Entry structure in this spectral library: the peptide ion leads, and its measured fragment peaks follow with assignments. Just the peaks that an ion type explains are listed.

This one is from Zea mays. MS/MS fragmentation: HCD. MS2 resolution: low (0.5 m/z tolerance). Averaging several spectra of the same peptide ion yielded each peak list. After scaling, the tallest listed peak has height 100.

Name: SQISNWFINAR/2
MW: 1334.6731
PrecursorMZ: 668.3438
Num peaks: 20
159.14 13 imm W
175.11 17 y1
199.16 14 b2-NH3
216.16 100 b2
229.22 10 y2-NH3
246.23 10 y2
329.28 14 b3
343.29 10 y3-NH3
360.26 28 y3
473.32 24 y4
620.40 50 y5
621.45 12 y5 isotope
806.52 34 y6
807.49 13 y6 isotope
920.58 25 y7
921.61 11 y7 isotope
1007.62 89 y8
1008.61 36 y8 isotope
1120.70 61 y9
1121.64 18 y9 isotope
Estimated confidence: near certain

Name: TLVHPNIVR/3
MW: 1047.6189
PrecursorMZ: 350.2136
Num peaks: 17
158.14 8 y1-NH3
175.14 34 y1
187.20 45 a2
215.15 3 b2
257.20 4 y2-NH3
274.28 5 y2
299.78 4 y5^2+
368.38 5 y6^2+
387.38 6 y3
451.34 18 b4
452.35 3 b4 isotope
501.42 12 y4
502.45 2 y4 isotope
581.43 9 y5-NH3
598.44 100 y5
599.40 21 y5 isotope
735.52 5 y6
Estimated confidence: near certain

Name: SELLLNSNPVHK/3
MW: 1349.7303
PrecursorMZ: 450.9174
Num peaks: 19
147.15 21 y1
189.18 100 a2
199.20 94 b2-H2O
217.13 80 b2
266.19 34 y2-H2O or y7^3+
284.26 51 y2
312.26 18 b3-H2O
330.25 35 b3
443.38 13 b4
462.36 11 y4-H2O
480.39 66 y4
481.37 14 y4 isotope
594.41 15 y5
681.45 32 y6
778.46 18 y7-NH3
795.49 58 y7
796.51 16 y7 isotope
908.57 44 y8
909.57 12 y8 isotope
Estimated confidence: near certain